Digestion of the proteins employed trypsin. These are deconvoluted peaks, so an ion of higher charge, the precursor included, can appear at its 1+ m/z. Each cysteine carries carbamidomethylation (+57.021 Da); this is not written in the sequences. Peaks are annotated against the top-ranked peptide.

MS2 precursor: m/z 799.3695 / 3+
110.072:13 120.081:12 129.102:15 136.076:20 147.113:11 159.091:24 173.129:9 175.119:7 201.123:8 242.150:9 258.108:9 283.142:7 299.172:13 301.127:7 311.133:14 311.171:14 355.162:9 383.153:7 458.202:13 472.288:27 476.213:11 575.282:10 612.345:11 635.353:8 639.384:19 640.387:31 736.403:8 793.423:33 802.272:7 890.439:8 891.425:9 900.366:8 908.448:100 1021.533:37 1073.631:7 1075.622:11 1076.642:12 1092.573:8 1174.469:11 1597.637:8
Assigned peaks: 175.119 (y1 +R); 472.288 (y4 +PLS); 635.353 (y5 +Y); 736.403 (y6 +T); 793.423 (y7 +G); 908.448 (y8 +N[+0.9840]); 1021.533 (y9 +L); 1092.573 (y10 +A); 258.108 (b3 +EGA); 476.213 (b5 +AF); 575.282 (b6 +V); 890.439 (y8-H2O); 891.425 (y8-NH3); 311.133 (b4-H2O); 458.202 (b5-H2O); 173.129 (int. LS-CO); 201.123 (int. LS); 299.172 (int. NAL); 120.081 (immonium F); 136.076 (immonium Y)
Rank 1: EGAAFVEDNEQNALN[+0.9840]GTYPLSR
Posterior probability: 99%
Mods: deamidation on N15
Elemental formula: C102H154N28O39
Monoisotopic mass: 2395.0928 Da
Mass error: -2.6 ppm
Share of listed intensity explained: 60%
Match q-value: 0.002